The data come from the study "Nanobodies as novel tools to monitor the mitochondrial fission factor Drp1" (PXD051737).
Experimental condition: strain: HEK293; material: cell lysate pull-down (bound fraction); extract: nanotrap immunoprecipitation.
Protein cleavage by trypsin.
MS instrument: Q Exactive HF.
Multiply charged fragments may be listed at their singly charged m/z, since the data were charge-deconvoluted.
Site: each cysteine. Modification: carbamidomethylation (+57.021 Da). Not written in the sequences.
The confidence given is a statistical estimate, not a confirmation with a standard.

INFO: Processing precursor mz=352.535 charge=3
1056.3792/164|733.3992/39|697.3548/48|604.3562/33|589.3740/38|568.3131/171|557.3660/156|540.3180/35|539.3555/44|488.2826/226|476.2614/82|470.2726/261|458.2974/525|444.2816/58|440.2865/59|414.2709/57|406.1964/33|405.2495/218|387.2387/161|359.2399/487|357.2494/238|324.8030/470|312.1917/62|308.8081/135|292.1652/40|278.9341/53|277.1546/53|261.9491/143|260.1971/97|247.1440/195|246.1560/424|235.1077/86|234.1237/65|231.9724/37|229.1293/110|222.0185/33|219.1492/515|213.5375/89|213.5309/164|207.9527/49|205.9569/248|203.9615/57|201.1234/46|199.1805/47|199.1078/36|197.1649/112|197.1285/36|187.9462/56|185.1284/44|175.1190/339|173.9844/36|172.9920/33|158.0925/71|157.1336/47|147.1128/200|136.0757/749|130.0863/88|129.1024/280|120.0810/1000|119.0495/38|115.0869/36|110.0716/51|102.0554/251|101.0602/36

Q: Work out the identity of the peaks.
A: 175.1190: y1 +R; 246.1560: y2 +A; 359.2399: y3 +I; 488.2826: y4 +E; 292.1652: b2 +KY; 405.2495: b3 +L; 568.3131: b4 +Y; 697.3548: b5 +E; 158.0925: y1-NH3; 229.1293: y2-NH3; 470.2726: y4-H2O; 387.2387: b3-H2O; 540.3180: a4; 406.1964: internal LYE; 102.0554: E immonium; 136.0757: Y immonium

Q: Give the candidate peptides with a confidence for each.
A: {"KYLYEIAR": "99%"}

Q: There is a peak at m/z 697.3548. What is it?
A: The signal at m/z 697.3548 is annotated b5: the first 5 residues (KYLYE), charge 1+.